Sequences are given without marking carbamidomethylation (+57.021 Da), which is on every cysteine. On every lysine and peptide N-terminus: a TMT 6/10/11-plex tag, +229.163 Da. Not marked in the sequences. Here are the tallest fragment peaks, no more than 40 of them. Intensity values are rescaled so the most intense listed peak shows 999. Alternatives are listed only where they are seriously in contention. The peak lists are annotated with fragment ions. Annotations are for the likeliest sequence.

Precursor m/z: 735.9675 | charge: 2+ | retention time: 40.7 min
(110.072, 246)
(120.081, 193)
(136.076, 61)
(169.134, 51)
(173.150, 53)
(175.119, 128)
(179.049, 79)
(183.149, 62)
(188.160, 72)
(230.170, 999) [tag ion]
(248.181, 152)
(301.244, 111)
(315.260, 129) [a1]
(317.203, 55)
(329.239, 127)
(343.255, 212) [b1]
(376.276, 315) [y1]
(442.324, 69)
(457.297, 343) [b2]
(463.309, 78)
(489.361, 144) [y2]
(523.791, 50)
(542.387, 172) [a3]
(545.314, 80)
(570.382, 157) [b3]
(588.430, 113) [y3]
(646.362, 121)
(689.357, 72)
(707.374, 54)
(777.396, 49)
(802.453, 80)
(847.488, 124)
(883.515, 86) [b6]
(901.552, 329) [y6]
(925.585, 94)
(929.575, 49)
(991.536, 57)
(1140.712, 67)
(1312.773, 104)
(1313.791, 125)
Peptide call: LNIPTDVLK, firm, 99%
Formula: C62[13C]8H121N13[15N]2O18; Error: -1.3 ppm; Share of listed intensity explained: 53%; Bonds covered: 6 of 8; Protein: Endoplasmic reticulum aminopeptidase 2 (ERAP2, Q6P179); Neutral mass: 1469.920 Da

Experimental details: Species sampled: Homo sapiens. Sample details: run type: fraction series; material: synovial tissue; mixed groups: rheumatoid arthritis pools and osteoarthritis pools; extract: high pH reversed-phase peptide fraction. Digestion enzyme: trypsin. Recorded with HCD fragmentation (instrument: Q Exactive).